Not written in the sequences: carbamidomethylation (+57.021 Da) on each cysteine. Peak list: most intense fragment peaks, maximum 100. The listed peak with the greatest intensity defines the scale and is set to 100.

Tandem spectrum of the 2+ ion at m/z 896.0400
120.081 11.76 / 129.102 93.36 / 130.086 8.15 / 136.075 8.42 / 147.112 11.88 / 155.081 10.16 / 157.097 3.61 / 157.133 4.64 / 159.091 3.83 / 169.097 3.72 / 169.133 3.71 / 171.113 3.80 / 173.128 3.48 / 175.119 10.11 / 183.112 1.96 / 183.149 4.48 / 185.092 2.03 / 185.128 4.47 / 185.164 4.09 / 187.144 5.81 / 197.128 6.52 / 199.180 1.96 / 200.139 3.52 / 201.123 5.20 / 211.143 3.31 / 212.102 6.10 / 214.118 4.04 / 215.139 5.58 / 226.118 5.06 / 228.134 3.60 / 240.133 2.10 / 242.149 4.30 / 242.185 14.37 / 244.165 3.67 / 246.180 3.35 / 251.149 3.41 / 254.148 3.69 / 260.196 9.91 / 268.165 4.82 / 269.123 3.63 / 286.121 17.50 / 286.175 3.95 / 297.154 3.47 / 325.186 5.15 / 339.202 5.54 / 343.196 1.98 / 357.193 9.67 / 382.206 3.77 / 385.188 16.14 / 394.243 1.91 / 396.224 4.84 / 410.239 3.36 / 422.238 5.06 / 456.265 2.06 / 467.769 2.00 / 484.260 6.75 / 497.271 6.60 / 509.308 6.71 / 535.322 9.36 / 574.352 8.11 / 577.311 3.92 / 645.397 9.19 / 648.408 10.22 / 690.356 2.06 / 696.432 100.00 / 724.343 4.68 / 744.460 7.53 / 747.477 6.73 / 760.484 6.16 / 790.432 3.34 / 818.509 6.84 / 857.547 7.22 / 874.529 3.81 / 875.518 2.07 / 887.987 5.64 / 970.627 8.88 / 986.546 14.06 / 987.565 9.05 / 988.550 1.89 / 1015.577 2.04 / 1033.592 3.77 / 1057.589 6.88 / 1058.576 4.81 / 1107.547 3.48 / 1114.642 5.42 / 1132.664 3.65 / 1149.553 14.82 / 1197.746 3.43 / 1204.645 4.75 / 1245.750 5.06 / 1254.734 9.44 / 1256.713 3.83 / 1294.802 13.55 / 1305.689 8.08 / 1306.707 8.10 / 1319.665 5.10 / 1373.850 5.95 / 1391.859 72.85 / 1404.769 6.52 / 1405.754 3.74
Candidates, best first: {"[Carbamyl]-DLKPPNLLLVAGGTVLK": "high"}
Formula: C82H143N21O23
Mass error: -0.6 ppm
Protein: Mitogen-activated protein kinase kinase kinase 7 (MAP3K7, O43318)
Residues: 156-172
Species: Homo sapiens
Peaks accounted for: 129.102 y1-H2O, 130.086 y1-NH3, 147.112 y1, 228.134 int. VAG, 242.185 y2-H2O, 260.196 y2, 325.186 int. PNL, 382.206 b3-H2O, 422.238 int. PPNL, 467.769 b8²⁺, 497.271 b4, 535.322 int. PPNLL, 574.352 y6, 645.397 y7, 648.408 int. PPNLLL, 690.356 b6-H2O, 696.432 y14²⁺, 744.460 y8, 760.484 y15²⁺, 857.547 y9, 970.627 y10, 1197.746 y12, 1294.802 y13, 1373.850 y14-H2O, 1391.859 y14

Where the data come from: The sample was taken from Homo sapiens. The peptides come from proteins digested with trypsin. The peptide ions were fragmented by HCD.